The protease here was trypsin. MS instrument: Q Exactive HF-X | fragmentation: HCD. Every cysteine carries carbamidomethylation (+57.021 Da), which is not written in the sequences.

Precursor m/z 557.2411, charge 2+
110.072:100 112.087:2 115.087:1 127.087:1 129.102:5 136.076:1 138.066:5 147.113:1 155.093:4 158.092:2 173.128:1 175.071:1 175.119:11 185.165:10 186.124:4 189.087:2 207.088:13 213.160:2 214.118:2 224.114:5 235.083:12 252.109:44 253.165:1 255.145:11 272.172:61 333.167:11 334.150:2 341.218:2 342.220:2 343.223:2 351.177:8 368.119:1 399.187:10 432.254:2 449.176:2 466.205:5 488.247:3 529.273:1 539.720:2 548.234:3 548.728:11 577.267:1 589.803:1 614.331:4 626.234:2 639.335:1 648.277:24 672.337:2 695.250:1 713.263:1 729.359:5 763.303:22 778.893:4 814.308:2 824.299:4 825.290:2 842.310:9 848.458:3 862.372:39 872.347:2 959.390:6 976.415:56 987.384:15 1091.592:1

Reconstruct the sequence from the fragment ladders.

For precursor m/z 557.2411 and charge 2+: neutral mass 1112.468 Da.

The y ions, taken from the C-terminus, build up from water plus a proton (19.018):
y1 175.119: +156.101 = R
y2 272.172: +97.053 = P
y4 488.247: +216.075 = a gap that may be D + T, or E + S (this step gives no order)
y5 648.277: +160.030 = C(+57.02)
y6 763.303: +115.026 = D
y7 862.372: +99.069 = V
y8 976.415: +114.043 = N
From the final y ion to the full peptide (MH+): 137.06 = H

b ions: N-terminus first, starting mass one proton (1.007):
b2 252.109: +251.102 = a gap that may be H + N (this step gives no order)
b3 351.177: +99.068 = V
b4 466.205: +115.028 = D
b5 626.234: +160.029 = C(+57.02)
b6 713.263: +87.029 = S
b7 842.310: +129.047 = E
From the final b ion to the whole peptide (MH+ minus water): 253.15 = a gap that may be P + R (this step gives no order)

Sequence matched: HNVDCSEPR (theoretical mass 1112.467 Da).

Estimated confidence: confident, 99%
Peak assignments:
- H immonium, 110.072
- R-NH3 immonium, 112.087
- y1-NH3, 158.092
- y1, 175.119
- internal-NV-CO, 186.124
- internal-NV, 214.118
- a2, 224.114
- b2-NH3, 235.083
- b2, 252.109
- y2-NH3, 255.145
- y2, 272.172
- b3-H2O, 333.167
- b3-NH3, 334.150
- b3, 351.177
- b4-NH3, 449.176
- b4, 466.205
- y4, 488.247
- precursor-H2O++, 548.234
- precursor-NH3++, 548.728
- b5, 626.234
- y5, 648.277
- b6-H2O, 695.250
- b6, 713.263
- y6, 763.303
- b7-H2O, 824.299
- b7-NH3, 825.290
- b7, 842.310
- y7, 862.372
- y8-NH3, 959.390
- y8, 976.415